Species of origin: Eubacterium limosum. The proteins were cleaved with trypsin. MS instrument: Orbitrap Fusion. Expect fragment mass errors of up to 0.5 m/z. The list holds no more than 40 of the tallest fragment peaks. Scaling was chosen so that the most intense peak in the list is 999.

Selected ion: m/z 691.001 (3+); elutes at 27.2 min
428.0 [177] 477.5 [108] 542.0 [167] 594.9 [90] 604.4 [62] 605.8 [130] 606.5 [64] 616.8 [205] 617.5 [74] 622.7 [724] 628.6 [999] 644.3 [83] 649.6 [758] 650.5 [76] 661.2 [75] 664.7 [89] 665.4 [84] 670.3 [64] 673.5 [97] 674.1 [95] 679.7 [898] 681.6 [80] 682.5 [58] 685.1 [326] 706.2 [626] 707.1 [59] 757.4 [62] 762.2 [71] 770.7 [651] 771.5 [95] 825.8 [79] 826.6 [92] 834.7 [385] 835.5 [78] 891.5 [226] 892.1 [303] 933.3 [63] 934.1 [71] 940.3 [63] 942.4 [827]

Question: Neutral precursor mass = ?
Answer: That works out to 2069.981 Da: (m/z − 1.00728) × 3.

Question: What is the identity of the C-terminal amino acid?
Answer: R, that is, arginine.

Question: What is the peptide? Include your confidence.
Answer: GMTNQELSQEVHLNISDR (prob. 99%)

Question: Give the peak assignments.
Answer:
- y(7)²⁺, 428.0
- y(8)²⁺, 477.5
- y(9)²⁺, 542.0
- y(15)³⁺, 594.9
- y(5), 604.4
- y(10)²⁺, 605.8
- y(16)³⁺, 628.6
- b(6)-NH3, 644.3
- y(11)²⁺, 649.6
- b(6), 661.2
- precursor-H2O³⁺, 685.1
- y(12)²⁺, 706.2
- b(7)-NH3, 757.4
- y(13)²⁺, 770.7
- y(14)²⁺, 834.7
- y(15)²⁺ or b(16)²⁺, 891.5
- y(16)²⁺, 942.4

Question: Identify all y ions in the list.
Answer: y5, y7, y8, y9, y10, y11, y12, y13, y14, y15 and y16.